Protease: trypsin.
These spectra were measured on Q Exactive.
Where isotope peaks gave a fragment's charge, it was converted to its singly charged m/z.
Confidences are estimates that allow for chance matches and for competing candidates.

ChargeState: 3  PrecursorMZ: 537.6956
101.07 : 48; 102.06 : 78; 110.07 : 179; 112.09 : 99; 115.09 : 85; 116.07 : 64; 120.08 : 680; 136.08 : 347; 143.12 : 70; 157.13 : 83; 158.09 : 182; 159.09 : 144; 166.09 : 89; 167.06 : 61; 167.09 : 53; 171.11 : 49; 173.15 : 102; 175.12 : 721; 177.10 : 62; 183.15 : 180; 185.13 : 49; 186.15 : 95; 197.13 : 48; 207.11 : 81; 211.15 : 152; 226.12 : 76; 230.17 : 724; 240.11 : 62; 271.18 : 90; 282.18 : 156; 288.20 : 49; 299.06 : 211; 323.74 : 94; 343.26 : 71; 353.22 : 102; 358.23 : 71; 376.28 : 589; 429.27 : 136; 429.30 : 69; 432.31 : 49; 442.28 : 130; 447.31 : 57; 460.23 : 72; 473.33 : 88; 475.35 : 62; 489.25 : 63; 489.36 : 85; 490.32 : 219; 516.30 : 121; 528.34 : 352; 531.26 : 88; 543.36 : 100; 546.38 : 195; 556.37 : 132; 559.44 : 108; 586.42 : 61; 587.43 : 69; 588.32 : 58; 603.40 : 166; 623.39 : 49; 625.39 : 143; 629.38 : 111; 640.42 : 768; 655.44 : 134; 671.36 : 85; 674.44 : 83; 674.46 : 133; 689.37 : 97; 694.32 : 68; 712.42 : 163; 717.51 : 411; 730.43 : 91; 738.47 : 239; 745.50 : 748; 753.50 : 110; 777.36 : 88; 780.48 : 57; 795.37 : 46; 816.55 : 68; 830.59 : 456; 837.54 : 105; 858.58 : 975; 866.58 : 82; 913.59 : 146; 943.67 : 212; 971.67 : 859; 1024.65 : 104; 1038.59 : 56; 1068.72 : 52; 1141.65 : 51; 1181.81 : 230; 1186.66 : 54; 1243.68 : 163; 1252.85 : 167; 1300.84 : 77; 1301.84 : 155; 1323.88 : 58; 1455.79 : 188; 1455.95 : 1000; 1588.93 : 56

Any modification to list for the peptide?
Yes: a TMT 6/10/11-plex tag on the N-terminus and a TMT 6/10/11-plex tag on K1.

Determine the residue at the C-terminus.
Arginine (R).

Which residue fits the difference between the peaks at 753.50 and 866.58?
The residue mass of leucine or isoleucine (L/I) is 113.08, which matches the gap of 113.08.

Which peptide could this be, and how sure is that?
[+229.1629]-K[+229.1629]SALIPLAALR - 99%

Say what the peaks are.
175.12  y1
288.20  y2
543.36  y5
640.42  y6
753.50  y7
866.58  y8
1024.65  y10
587.43  b1
674.46  b2
745.50  b3
858.58  b4
971.67  b5
1068.72  b6
1181.81  b7
1252.85  b8
1323.88  b9
158.09  y1-NH3
271.18  y2-NH3
623.39  y6-NH3
559.44  a1
717.51  a3
830.59  a4
943.67  a5
282.18  int(PLA)
353.22  int(PLAA)
112.09  immonium R-NH3
230.17  cleaved tag

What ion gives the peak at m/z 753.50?
m/z 753.50 is y7: the last 7 residues (IPLAALR), charge 1+.

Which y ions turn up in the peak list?
y1, y2, y5, y6, y7, y8 and y10.

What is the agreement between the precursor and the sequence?
Expected m/z 537.6956; deviation 0.0 ppm.

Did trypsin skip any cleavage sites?
It contains 1, located after K1.